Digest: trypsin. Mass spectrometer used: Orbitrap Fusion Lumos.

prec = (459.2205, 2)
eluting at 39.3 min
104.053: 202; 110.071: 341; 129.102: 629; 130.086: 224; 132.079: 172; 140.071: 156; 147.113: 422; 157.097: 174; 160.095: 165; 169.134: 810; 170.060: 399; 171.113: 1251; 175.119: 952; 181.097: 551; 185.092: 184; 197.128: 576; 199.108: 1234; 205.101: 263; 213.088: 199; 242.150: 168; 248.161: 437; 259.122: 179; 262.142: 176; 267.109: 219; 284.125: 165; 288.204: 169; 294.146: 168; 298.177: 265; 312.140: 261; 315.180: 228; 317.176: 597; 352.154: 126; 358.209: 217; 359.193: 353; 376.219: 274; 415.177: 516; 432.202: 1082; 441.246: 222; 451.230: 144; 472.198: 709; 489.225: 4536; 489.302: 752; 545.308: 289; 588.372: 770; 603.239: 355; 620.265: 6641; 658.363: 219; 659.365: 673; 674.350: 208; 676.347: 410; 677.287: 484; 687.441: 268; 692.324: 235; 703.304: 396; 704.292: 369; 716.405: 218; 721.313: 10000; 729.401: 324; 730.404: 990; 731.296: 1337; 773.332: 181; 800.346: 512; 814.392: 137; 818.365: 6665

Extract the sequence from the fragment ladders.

The precursor ion (m/z 459.2205, charge 2+) has a neutral mass of 916.426 Da.

Start at 19.018 (water plus a proton) and follow the y series from the C-terminus:
y1 175.119: +156.101 = R
y3 432.202: +257.083 = maybe C(+57.02) + P, or E + Q; order not shown
y4 489.225: +57.023 = G
y5 620.265: +131.040 = M
y6 721.313: +101.048 = T
y7 818.365: +97.052 = P
Spacing between the final y ion and MH+: 99.07 = V

b series, N-terminal residue first, counted from a proton (1.007):
b2 197.128: +196.121 = maybe P + V; order not shown
b3 298.177: +101.049 = T

Combined: VPTMG[257.083 Da]R. These steps give only the mass of each gap.

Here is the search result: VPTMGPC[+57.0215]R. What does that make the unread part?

257.083 = PC[+57.0215] (calculated 257.083)
Peptide mass: 916.426 Da (calculated).

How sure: almost certain
Interpreted peaks: y1 +R = 175.12 | y3 +PC[+57.0215] = 432.20 | y4 +G = 489.23 | y5 +M = 620.27 | y6 +T = 721.31 | y7 +P = 818.37 | b2 +VP = 197.13 | b3 +T = 298.18 | y3-NH3 = 415.18 | y4-NH3 = 472.20 | y5-NH3 = 603.24 | y6-H2O = 703.30 | y6-NH3 = 704.29 | y6-H2O++ = 352.15 | a2 = 169.13 | internal PT-CO = 171.11 | internal PT-H2O = 181.10 | internal PT = 199.11 | immonium M = 104.05